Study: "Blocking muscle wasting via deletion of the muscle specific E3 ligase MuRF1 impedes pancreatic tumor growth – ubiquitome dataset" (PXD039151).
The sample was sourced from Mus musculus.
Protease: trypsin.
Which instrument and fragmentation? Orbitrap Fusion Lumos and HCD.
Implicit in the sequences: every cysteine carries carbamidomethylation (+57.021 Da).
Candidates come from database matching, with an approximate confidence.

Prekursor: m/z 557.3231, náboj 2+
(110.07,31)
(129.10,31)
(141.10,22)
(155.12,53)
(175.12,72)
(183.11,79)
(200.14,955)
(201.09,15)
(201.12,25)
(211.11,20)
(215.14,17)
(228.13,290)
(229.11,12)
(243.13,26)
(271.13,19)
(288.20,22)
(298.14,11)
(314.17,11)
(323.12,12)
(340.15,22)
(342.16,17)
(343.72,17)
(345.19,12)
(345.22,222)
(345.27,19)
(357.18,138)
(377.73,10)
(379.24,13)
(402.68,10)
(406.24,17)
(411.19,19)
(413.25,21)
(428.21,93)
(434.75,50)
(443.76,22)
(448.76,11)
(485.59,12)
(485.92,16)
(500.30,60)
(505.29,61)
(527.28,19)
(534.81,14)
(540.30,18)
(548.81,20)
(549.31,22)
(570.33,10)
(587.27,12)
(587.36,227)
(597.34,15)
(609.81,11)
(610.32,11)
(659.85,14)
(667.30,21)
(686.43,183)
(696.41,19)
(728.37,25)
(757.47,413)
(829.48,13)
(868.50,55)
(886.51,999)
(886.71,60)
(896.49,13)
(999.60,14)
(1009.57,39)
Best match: NIEAVK(gg)GLR
Est. probability: 99%
PTMs: a diglycine remnant of ubiquitin on K6
Elemental formula: C47H84N16O15
Monoisotopic mass: 1112.6302 Da
Precursor error: +1.3 ppm
Bond coverage: 8 of 8
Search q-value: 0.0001
Fragment annotation: y1 at 175.12; a2 at 200.14; b2-NH3 at 211.11; int(IE-CO) at 215.14; b2 at 228.13; int(IE) at 243.13; y2 at 288.20; int(IEA) at 314.17; b3-NH3 at 340.15; y5^2+ at 343.72; y3 at 345.22; b3 at 357.18; y6^2+ at 379.24; b4-NH3 at 411.19; int(AVK(gg)) at 413.25; b4 at 428.21; y7-H2O^2+ at 434.75; y7^2+ at 443.76; y8^2+ at 500.30; b5 at 527.28; parent-NH3^2+ at 548.81; parent-NH3^2+ 13C at 549.31; y4-NH3 at 570.33; y4 at 587.36; y5 at 686.43; y6 at 757.47; y7-H2O at 868.50; y7 at 886.51; y8 at 999.60